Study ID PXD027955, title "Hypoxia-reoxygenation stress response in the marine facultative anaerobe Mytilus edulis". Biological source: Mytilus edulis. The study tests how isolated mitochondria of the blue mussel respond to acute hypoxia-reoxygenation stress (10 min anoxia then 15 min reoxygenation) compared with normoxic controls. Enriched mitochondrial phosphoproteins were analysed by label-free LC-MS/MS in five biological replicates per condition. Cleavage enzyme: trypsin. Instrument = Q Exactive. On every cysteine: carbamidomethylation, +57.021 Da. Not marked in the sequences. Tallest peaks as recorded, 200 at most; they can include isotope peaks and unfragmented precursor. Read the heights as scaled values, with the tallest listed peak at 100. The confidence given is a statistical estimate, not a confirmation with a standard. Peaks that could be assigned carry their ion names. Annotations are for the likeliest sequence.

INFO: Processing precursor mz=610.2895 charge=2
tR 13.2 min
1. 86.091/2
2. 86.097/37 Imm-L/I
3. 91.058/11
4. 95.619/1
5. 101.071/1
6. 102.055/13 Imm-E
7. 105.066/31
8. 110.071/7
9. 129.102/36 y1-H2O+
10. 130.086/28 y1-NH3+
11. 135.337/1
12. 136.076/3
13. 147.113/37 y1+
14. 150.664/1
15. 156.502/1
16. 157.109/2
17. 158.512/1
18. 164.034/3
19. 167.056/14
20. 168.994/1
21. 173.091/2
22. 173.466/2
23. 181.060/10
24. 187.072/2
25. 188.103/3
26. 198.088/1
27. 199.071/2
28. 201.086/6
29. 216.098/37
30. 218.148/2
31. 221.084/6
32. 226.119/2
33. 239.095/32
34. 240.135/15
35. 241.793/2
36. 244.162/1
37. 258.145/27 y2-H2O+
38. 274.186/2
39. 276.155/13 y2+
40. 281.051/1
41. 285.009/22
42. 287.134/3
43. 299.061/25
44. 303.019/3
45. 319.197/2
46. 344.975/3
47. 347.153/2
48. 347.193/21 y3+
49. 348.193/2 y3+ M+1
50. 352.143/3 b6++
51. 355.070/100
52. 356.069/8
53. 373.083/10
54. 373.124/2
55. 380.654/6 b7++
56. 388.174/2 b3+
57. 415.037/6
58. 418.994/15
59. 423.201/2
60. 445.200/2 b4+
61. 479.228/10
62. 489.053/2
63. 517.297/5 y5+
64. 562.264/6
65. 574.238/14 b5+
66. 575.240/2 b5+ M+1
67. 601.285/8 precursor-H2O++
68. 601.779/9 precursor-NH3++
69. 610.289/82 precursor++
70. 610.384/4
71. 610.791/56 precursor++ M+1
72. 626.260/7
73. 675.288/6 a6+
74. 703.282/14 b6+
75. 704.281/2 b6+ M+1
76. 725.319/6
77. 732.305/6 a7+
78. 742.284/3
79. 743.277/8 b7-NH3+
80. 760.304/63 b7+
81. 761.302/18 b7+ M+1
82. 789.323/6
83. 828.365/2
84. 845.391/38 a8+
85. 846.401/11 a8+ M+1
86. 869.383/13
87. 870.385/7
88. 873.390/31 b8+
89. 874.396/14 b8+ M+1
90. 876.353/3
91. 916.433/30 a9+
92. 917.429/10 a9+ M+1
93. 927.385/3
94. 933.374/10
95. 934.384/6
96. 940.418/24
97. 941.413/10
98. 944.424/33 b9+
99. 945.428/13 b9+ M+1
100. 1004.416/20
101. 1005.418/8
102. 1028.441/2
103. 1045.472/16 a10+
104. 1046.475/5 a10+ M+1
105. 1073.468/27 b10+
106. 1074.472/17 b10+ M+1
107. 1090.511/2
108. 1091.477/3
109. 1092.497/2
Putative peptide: RCAGEEGIAEK (firm)
Mods: only the fixed ones
Elemental formula: C48H82N16O19S
Intensity explained: 57%
Backbone bonds with an ion: 8 of 10
Neutral mass: 1218.564 Da